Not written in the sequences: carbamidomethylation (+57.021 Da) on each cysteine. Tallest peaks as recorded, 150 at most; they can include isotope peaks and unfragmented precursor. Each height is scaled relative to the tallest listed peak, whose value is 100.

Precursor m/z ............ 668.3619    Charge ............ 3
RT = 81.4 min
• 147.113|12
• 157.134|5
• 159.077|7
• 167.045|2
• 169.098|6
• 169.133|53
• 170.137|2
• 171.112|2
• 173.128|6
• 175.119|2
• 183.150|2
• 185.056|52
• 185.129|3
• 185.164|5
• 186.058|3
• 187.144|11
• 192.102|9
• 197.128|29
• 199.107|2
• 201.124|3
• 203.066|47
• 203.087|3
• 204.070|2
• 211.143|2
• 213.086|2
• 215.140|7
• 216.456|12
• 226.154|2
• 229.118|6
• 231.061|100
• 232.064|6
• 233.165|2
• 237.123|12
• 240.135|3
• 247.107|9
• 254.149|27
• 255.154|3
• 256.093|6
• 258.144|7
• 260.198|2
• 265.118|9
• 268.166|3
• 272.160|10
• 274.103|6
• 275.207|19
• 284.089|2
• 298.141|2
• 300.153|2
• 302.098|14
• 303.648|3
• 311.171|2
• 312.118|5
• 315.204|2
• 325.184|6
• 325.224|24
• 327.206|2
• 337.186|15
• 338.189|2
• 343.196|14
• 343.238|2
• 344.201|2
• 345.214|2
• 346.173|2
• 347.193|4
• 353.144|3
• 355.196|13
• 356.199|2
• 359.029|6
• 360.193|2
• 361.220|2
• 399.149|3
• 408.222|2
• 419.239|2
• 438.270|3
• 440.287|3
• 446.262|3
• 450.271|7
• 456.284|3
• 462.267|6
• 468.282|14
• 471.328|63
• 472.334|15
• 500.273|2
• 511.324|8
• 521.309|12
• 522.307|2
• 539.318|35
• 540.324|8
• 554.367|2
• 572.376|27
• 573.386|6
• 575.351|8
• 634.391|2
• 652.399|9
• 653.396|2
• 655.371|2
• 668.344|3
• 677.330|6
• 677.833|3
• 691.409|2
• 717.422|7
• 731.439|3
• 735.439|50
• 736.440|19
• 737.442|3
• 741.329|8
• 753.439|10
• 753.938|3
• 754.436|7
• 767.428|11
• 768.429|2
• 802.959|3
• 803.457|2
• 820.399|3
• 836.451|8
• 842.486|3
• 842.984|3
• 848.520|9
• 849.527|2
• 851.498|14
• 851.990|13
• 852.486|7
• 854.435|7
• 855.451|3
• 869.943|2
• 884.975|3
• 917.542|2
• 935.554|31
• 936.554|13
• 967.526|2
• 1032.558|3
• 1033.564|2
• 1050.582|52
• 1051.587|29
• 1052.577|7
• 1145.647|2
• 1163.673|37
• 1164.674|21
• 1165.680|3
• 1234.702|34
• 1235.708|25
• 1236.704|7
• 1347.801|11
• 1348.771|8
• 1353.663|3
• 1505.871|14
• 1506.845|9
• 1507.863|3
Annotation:
147.11 y1
157.13 int(LA-CO)
159.08 int(GT)
169.10 int(AP)
169.13 int(PV-CO)
170.14 int(PV-CO) isotope
171.11 int(TP-CO)
173.13 int(SI-CO)
185.13 int(LA)
197.13 int(PV)
199.11 int(TP)
201.12 int(SI)
203.07 a2
204.07 a2 isotope
229.12 int(ID)
231.06 b2
232.06 b2 isotope
237.12 int(YT-CO)
240.14 int(VGT-H2O)
247.11 int(YT-H2O)
254.15 int(PVG)
255.15 int(PVG) isotope
258.14 int(VGT)
265.12 int(YT)
268.17 int(APV)
272.16 int(GTL)
274.10 a3
275.21 y2
284.09 b3-H2O
300.15 int(AID)
302.10 b3
325.18 int(APVG)
325.22 int(PVK)
343.20 int(GTLA)
344.20 int(GTLA) isotope
355.20 int(PVGT)
356.20 int(PVGT) isotope
399.15 b4
468.28 y8++
471.33 y4
472.33 y4 isotope
539.32 int(PVGTLA)
540.32 int(PVGTLA) isotope
554.37 y5-H2O
572.38 y5
717.42 y6-H2O
735.44 y6
736.44 y6 isotope
737.44 y6 2nd isotope
753.44 y14++
753.94 y14++ isotope
802.96 y15++
803.46 y15++ isotope
842.49 y16-H2O++
842.98 y16-H2O++ isotope
848.52 y7
849.53 y7 isotope
851.50 y16++
917.54 y8-H2O
935.55 y8
936.55 y8 isotope
1050.58 y9
1051.59 y9 isotope
1145.65 y10-H2O
1163.67 y10
1164.67 y10 isotope
1165.68 y10 2nd isotope
1234.70 y11
1235.71 y11 isotope
1236.70 y11 2nd isotope
Hits:
- DDAPVGTLAIDSIYTPVKK - firm, 99%
PTMs: none
Chemical formula: C90H147N21O30
Error: +0.8 ppm
Bond coverage: 14 of 18
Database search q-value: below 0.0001
From protein: DNA-directed RNA polymerase subunit alpha (rpoA, Q8DS36)
Location: 155-173
Organism: Streptococcus mutans
Measured neutral mass: 2002.064 Da
Residues the ladder does not order: G6-L8, P16-V17
Likely co-fragmented peptide: ITYVEGDKSHMDWDYTGVLTSVR [z=4] - y1 175.12, b2 215.14, y3 361.22, y4 462.27, y5 575.35, y7 731.44

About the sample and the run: The sample analysed here came from Streptococcus mutans serotype C. Experimental condition: material: cytoplasmic membrane; medium: Terleckyj defined medium; genotype: srtA deletion. Digest: trypsin. MS used: Q Exactive HF.